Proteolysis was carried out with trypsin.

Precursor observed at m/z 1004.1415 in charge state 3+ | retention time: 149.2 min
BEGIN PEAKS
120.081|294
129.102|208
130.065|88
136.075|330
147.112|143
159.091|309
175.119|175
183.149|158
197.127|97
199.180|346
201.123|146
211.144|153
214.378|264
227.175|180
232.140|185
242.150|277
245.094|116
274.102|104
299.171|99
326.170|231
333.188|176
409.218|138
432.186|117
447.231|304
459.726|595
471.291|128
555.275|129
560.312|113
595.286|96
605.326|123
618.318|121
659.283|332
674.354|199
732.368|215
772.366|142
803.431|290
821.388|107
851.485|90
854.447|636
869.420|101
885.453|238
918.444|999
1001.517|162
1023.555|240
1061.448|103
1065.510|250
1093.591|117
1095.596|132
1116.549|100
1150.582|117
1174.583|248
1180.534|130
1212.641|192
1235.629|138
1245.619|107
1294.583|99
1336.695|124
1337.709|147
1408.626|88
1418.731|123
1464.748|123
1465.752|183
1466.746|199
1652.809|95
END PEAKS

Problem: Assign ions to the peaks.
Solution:
y8	918.44
y8-64	854.45
y8(2+)	459.73
a2	199.18
PLDWM[+15.9949] internal	659.28
imm(Y)	136.08
imm(W)	159.09
y4	447.23
imm(F)	120.08
y9	1065.51
b7	885.45
PLD internal	326.17
y6	674.35
y2	232.14
b2	227.18
y3	333.19
y1	175.12
y9-64	1001.52
LP-28 internal	183.15
LP internal	211.14
LS internal	201.12
b9	1095.60
y10	1180.53
PLSEQ internal	555.28
M[+15.9949]P internal	245.09
y5	560.31
y7	821.39
y11	1294.58
y12	1408.63

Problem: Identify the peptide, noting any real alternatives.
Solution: LLPLDWM[+15.9949]PLSEQYNNDFPM[+15.9949]NLNTGR (prob. 99%)

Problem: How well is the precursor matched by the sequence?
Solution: From the calculated m/z, 1004.1406, an error of +0.9 ppm follows.

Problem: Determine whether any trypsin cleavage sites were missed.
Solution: Zero missed sites.

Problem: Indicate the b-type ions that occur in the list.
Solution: b2, b7 and b9.

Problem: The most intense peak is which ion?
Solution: The ion y8 gives the peak at m/z 918.444; it corresponds to the last 8 residues (PMNLNTGR), charge 1+.